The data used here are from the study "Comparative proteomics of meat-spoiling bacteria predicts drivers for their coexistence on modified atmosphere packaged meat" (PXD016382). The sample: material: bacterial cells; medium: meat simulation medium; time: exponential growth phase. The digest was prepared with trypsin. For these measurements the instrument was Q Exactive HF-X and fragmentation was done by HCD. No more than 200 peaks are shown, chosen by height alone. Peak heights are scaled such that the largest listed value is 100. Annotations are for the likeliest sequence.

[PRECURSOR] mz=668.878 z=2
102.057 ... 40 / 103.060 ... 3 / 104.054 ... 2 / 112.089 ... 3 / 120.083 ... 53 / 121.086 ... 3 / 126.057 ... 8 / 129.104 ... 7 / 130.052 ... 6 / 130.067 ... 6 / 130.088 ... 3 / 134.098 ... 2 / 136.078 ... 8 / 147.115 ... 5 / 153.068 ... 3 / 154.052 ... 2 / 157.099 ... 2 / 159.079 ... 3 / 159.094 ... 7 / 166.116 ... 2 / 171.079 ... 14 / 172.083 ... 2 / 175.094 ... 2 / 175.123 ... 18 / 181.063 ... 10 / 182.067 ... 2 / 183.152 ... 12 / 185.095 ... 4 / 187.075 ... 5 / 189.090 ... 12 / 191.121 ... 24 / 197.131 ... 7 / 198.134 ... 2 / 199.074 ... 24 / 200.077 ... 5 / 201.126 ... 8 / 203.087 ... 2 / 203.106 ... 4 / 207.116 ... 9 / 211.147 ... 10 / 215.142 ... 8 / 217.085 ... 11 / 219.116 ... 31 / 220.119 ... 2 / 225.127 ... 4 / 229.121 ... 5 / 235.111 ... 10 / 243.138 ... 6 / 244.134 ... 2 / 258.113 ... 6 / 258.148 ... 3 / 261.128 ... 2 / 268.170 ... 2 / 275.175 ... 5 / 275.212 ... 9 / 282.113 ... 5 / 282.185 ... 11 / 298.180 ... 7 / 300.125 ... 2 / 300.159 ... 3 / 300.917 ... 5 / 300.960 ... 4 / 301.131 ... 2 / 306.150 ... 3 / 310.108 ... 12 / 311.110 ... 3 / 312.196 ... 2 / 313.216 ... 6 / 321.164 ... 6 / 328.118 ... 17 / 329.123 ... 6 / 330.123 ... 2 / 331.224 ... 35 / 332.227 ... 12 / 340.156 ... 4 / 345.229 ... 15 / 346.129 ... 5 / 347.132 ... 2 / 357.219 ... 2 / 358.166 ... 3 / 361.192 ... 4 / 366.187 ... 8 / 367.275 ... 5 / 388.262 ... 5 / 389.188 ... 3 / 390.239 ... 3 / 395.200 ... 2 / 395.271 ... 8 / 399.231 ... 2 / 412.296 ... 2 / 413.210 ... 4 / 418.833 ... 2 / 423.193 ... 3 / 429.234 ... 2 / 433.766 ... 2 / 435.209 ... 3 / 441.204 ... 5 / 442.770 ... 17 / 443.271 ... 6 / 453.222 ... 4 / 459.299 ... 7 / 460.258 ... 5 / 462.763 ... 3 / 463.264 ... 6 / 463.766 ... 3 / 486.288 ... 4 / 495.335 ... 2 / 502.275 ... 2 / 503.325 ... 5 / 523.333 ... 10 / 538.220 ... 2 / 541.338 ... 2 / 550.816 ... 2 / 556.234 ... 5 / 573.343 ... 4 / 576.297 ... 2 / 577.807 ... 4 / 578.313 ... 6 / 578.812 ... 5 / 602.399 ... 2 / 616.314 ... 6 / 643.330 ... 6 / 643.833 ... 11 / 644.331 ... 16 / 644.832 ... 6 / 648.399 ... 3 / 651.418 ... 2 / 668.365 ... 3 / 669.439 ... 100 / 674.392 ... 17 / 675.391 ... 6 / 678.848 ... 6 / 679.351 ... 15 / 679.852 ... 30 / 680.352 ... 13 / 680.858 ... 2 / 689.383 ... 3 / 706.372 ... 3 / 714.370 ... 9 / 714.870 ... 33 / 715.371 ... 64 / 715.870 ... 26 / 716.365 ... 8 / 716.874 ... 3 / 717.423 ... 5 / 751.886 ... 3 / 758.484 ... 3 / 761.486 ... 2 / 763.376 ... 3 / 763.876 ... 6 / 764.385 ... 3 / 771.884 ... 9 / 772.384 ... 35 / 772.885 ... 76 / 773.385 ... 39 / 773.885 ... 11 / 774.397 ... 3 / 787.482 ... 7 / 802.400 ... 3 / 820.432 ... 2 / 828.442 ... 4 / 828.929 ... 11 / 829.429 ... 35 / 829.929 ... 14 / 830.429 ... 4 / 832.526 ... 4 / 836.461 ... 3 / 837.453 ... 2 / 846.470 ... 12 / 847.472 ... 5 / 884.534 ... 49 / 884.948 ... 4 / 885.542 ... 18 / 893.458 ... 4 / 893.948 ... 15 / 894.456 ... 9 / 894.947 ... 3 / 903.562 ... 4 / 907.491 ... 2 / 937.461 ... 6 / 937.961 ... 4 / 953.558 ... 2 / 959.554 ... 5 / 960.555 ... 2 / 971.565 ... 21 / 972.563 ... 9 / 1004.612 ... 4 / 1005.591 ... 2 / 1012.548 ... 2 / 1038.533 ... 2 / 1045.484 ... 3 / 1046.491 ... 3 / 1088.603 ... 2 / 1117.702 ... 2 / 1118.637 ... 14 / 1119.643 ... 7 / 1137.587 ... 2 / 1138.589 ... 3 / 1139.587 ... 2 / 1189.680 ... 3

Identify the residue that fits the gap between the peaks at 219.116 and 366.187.
Here the gap is 147.071, a match for phenylalanine (F) with its residue mass of 147.068.

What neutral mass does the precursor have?
Mass (neutral) 1335.741 Da, computed as (m/z − 1.00728) × 2.

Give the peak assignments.
112.089,Imm-R-NH3
120.083,Imm-F
121.086,Imm-F M+1
175.123,y1
191.121,a2
219.116,b2
220.119,b2 M+1
298.180,internal-SPI
306.150,internal-AFS
312.196,internal-PIT
345.229,y3
366.187,b3
399.231,internal-SPIT
433.766,y8-H2O++
435.209,b4-H2O
442.770,y8++
443.271,y8++ M+1
453.222,b4
460.258,y4
486.288,y9++
550.816,y10-H2O++
573.343,y5
674.392,y6
675.391,y6 M+1
787.482,y7
884.534,y8
885.542,y8 M+1
953.558,y9-H2O
971.565,y9
972.563,y9 M+1
1118.637,y10
1119.643,y10 M+1
1189.680,y11

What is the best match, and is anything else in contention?
FAFSPITIDGLR
Confidence: 99%

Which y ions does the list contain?
y1, y3, y4, y5, y6, y7, y8, y9, y10 and y11.

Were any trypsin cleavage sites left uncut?
None were missed.

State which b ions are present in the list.
b2, b3 and b4.

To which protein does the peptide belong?
ROK family protein (BTBSAS_80101, A0A2X0QV37, Brochothrix thermosphacta), residues 112 to 123 (shared; other genes: 1).